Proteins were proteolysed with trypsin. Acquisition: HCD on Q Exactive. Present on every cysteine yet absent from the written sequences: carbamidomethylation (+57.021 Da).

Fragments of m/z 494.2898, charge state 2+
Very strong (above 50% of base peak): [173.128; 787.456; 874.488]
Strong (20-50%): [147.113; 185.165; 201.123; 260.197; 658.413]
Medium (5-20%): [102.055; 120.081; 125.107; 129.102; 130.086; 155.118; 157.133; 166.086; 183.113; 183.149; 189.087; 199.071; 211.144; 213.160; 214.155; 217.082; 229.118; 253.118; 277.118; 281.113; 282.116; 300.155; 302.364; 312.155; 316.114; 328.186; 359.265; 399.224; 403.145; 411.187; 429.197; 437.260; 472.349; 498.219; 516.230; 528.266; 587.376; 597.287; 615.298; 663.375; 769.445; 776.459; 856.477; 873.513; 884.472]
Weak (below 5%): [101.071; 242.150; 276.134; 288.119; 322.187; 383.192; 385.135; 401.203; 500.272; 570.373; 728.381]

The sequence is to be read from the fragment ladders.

Since the precursor at m/z 494.2898 has charge 2+, its neutral mass is 986.565 Da.

For the y series, read from the C-terminus and start from water plus a proton (19.018):
y1 147.113: +128.095 = K
y2 260.197: +113.084 = L/I
y3 359.265: +99.068 = V
y4 472.349: +113.084 = L/I
y5 587.376: +115.027 = D
y6 658.413: +71.037 = A
y7 787.456: +129.043 = E
y8 874.488: +87.032 = S
Last y ion to MH+: 113.08 = L/I

The b series is read from the N-terminus and starts from a proton (1.007):
b2 201.123: +200.116 = a gap that could be L/I + S, or T + V
b4 401.203: +200.080 = a gap that could be A + E
b5 516.230: +115.027 = D
b7 728.381: +212.151 = a gap that could be L/I + V
Difference between MH+ less water and the last b ion: 241.18 = a gap that could be K + L/I

With a calculated mass of 986.565 Da, LSEADLVIK is the matched peptide. The mass differences alone cannot distinguish L from I.

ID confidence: 0.99
Peak identities: 147.113 (y1+) | 260.197 (y2+) | 359.265 (y3+) | 472.349 (y4+) | 587.376 (y5+) | 658.413 (y6+) | 787.456 (y7+) | 874.488 (y8+) | 201.123 (b2+) | 401.203 (b4+) | 516.230 (b5+) | 728.381 (b7+) | 129.102 (y1-H2O+) | 130.086 (y1-NH3+) | 769.445 (y7-H2O+) | 856.477 (y8-H2O+) | 183.113 (b2-H2O+) | 312.155 (b3-H2O+) | 383.192 (b4-H2O+) | 498.219 (b5-H2O+) | 173.128 (a2+) | 185.165 (internal LV-CO) | 189.087 (internal SE-CO) | 199.071 (internal SE-H2O) | 213.160 (internal LV) | 217.082 (internal SE) | 229.118 (internal DL) | 288.119 (internal SEA) | 300.155 (internal ADL) | 316.114 (internal EAD) | 328.186 (internal DLV) | 399.224 (internal ADLV) | 403.145 (internal SEAD) | 429.197 (internal EADL) | 102.055 (immonium E)